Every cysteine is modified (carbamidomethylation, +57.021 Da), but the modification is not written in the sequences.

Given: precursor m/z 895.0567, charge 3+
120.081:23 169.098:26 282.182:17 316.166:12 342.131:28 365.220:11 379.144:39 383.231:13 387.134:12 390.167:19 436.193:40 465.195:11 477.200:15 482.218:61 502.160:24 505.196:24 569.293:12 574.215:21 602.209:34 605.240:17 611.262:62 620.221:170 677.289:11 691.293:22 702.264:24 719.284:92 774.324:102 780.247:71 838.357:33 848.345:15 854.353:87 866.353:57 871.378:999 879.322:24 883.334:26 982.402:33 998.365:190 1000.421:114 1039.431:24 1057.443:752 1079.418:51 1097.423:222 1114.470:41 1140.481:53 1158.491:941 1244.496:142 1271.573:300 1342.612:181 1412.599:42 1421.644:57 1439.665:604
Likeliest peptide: FACPEDYDVFPAITGEPYEFCR (firm, 99%)
Modified residues: only the fixed ones
Chemical formula: C122H167N27O38S2
Precursor error: +2.8 ppm
Intensity explained: 91%
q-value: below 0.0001
Protein match: SAG-related sequence protein SRS48Q (TGVEG_442290, V4Z6T0)
Peaks accounted for:
ion	m/z
y3	482.218
y4	611.262
y5	774.324
y6	871.378
y6²⁺	436.193
y7	1000.421
y8	1057.443
y9	1158.491
y10	1271.573
y11	1342.612
y12	1439.665
b3	379.144
b5	605.240
b7	883.334
b8	998.365
b9	1097.423
b10	1244.496
y3-NH3	465.195
y6-NH3	854.353
y7-H2O	982.402
y8-H2O	1039.431
y9-H2O	1140.481
y12-H2O	1421.644
b9-H2O	1079.418
int. PA	169.098
int. PAI	282.182
int. FPA	316.166
int. PED	342.131
int. PAIT	383.231
int. CPE	387.134
int. EPY	390.167
int. CPED	502.160
int. PEDY	505.196
int. PAITGE	569.293
int. PEDYD	620.221
immonium F	120.081

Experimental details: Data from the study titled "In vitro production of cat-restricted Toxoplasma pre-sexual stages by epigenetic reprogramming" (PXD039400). The study's record names Homo sapiens and Toxoplasma gondii RH. Sample conditions: strain: RH AP2XII-1 mAID / AP2XI-2 mAID; material: infected human foreskin fibroblast cells; genotype: AP2XII-1 and AP2XI-2 conditional double knockdown (auxin-inducible degron); treatment: indole-3-acetic acid (AP2 depletion); time: 48 h; medium: DMEM with 10% fetal bovine serum. Cleavage enzyme: trypsin. Measurements were performed with Q Exactive HF as the instrument.